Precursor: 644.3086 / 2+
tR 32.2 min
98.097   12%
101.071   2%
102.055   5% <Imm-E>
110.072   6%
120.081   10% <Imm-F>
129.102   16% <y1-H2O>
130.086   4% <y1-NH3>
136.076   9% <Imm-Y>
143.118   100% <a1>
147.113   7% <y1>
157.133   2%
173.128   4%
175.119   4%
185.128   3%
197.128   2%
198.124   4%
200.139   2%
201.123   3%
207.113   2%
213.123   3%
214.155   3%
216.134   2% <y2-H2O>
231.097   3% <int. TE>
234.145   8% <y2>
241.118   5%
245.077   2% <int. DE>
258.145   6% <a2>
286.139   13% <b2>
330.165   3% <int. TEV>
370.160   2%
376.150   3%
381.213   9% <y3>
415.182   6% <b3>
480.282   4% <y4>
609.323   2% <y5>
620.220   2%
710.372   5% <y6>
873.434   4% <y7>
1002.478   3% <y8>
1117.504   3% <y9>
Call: [Carbamidomethyl]-IDEYTEVFSK (highly likely)
Molecular formula: C58H86N12O21
Calculated monoisotopic mass: 1286.6030 Da
Error: -0.3 ppm
Matched intensity: 78%
Cleavages seen: 9 of 9
Observed mass: 1286.603 Da

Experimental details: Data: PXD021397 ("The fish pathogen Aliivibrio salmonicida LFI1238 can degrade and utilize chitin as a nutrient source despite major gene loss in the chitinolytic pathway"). Derived from Aliivibrio salmonicida LFI1238. Conditions of this sample: strain: LFI1238; medium: minimal medium with 1% beta-chitin as sole carbon source; time: mid-exponential phase. The peptides result from digestion with trypsin. For these measurements the instrument was Q Exactive and fragmentation was done by HCD.